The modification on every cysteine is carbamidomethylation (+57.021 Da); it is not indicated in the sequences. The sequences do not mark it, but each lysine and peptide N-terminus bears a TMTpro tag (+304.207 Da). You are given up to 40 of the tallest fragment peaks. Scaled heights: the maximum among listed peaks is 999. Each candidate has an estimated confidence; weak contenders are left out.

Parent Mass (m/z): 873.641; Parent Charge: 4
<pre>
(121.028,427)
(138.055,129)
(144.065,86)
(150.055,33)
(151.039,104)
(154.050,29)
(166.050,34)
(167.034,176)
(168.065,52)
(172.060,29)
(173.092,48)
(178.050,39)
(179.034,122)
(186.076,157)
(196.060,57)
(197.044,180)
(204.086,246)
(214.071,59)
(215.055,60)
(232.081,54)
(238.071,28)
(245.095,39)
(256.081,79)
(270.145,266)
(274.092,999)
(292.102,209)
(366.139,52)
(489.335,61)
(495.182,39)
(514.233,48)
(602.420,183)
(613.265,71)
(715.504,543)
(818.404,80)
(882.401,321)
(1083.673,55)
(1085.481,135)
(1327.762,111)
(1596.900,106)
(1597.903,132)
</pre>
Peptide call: ALLIPPSSPM[Oxidation]PGP, carrying O-linked sugar of composition HexNAc2Hex2NeuAc4 (+1894.646 Da) at an undetermined site [highly likely, 90%]
Interpreted peaks: 138.055 [oxonium HexNAc fragment] | 144.065 [oxonium HexNAc fragment] | 168.065 [oxonium HexNAc-2H2O] | 173.092 [y2] | 186.076 [oxonium HexNAc-H2O] | 204.086 [oxonium HexNAc] | 245.095 [int(PM[Oxidation])] | 270.145 [y3] | 274.092 [oxonium NeuAc-H2O] | 292.102 [oxonium NeuAc] | 366.139 [oxonium HexHexNAc] | 489.335 [b2] | 514.233 [y5] | 602.420 [b3] | 613.265 [int(PPSSPM[Oxidation])] | 715.504 [b4] | 818.404 [y9-CH4SO] | 882.401 [y9] | 1083.673 [b8] | 1327.762 [b10] | 1596.900 [Y0] | 1597.903 [Y0 13C]

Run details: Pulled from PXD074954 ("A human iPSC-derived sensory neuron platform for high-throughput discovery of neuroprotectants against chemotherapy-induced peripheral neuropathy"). Material from Homo sapiens was analysed. Experimental condition: run type: fraction series; extract: Fe-NTA phosphopeptide enrichment; fraction: 6. Proteins were digested with trypsin. These are HCD spectra acquired on Orbitrap Ascend.